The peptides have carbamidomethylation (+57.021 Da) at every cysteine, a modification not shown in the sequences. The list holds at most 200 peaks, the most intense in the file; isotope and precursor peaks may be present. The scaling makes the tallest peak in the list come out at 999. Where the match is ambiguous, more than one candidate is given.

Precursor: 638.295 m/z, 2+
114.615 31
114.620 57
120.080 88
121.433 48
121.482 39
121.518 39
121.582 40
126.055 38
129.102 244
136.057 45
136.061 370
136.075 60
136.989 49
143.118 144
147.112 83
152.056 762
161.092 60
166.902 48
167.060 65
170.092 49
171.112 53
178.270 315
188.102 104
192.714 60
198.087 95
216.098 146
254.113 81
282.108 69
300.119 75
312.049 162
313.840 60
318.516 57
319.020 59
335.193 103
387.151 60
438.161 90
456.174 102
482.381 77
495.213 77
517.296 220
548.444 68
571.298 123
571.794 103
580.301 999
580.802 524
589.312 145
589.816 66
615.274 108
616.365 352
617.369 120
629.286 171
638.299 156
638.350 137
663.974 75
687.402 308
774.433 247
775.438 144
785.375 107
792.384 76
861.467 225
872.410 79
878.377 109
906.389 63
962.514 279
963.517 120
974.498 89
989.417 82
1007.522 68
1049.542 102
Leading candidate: QSTSSAVS(ph)LSTK
Confidence in the match: fair, 80%
Alternative assignments: QSTSSAVSLST(ph)K (speculative, 10%); QSTSSAVSLS(ph)TK (speculative, 5%)
Positional isomers that this scan does not fully resolve.
Annotation, assuming the first: 147.112 (y1); 335.193 (y3); 615.274 (y5); 785.375 (y7); 872.410 (y8); 216.098 (b2); 129.102 (y1-H2O); 517.296 (y5-H3PO4); 616.365 (y6-H3PO4); 687.402 (y7-H3PO4); 774.433 (y8-H3PO4); 861.467 (y9-H3PO4); 962.514 (y10-H3PO4); 1049.542 (y11-H3PO4); 198.087 (b2-H2O); 300.119 (b3-NH3); 387.151 (b4-NH3); 188.102 (a2); 589.312 (precursor-H3PO4++); 629.286 (precursor-H2O++); 638.299 (precursor++); 589.816 (precursor-H3PO4++ iso1); 617.369 (y6-H3PO4 iso1); 775.438 (y8-H3PO4 iso1); 963.517 (y10-H3PO4 iso1)

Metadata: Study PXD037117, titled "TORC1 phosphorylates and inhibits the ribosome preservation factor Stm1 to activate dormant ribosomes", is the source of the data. The study's record names Saccharomyces cerevisiae and Homo sapiens. The sample: extract: phosphopeptides (Fe(III)-IMAC enrichment). Which instrument? Orbitrap Fusion Lumos.